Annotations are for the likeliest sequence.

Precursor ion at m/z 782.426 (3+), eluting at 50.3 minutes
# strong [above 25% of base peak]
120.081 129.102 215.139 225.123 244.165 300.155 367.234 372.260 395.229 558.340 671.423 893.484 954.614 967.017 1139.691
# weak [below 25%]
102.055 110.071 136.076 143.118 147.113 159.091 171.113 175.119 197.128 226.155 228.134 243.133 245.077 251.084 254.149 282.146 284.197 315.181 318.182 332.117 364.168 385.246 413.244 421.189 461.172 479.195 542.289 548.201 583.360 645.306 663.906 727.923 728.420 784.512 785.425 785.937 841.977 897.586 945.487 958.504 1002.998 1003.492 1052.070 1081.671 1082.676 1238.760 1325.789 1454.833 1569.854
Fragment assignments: 147.11: y1 | 244.17: y2 | 372.26: y3 | 558.34: y4 | 671.42: y5 | 784.51: y6 | 897.59: y7 | 954.61: y8 | 1082.68: y9 | 1139.69: y10 | 1238.76: y11 | 1325.79: y12 | 1454.83: y13 | 727.92: y13++ | 1569.85: y14 | 785.43: y14++ | 841.98: y15++ | 893.48: y16++ | 967.02: y17++ | 1052.07: y19++ | 243.13: b2 | 300.16: b3 | 413.24: b4 | 129.10: y1-H2O | 226.16: y2-H2O | 958.50: y17-NH3++ | 225.12: b2-H2O | 282.15: b3-H2O | 395.23: b4-H2O | 645.31: b6-H2O | 102.06: a1 | 215.14: a2 | 385.25: a4 | 143.12: internal-LG-CO | 171.11: internal-LG | 245.08: internal-DE | 251.08: internal-FC | 284.20: internal-LGL | 315.18: internal-WK | 318.18: internal-GLF | 364.17: internal-LFC | 421.19: internal-GLFC | 461.17: internal-CIDE | 479.20: internal-FCID | 120.08: immonium F | 159.09: immonium W | 728.42: y13++ M+1
Peptide: ELGLFCIDESVGQGLILWKPK
Probability correct: 0.99
Also possible: none
Modifications: none; Theoretical neutral mass: 2344.2501 Da; Bond coverage: 19 of 20; Precursor neutral mass: 2344.256 Da

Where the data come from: Taxon: Akkermansia muciniphila ATCC BAA-835. The sample: strain: MucT (ATCC BAA-835); material: cells; medium: basal medium; treatment: vehicle control; time: 21 h. For digestion, trypsin was used. Recorded with HCD fragmentation (instrument: Orbitrap Exploris 480).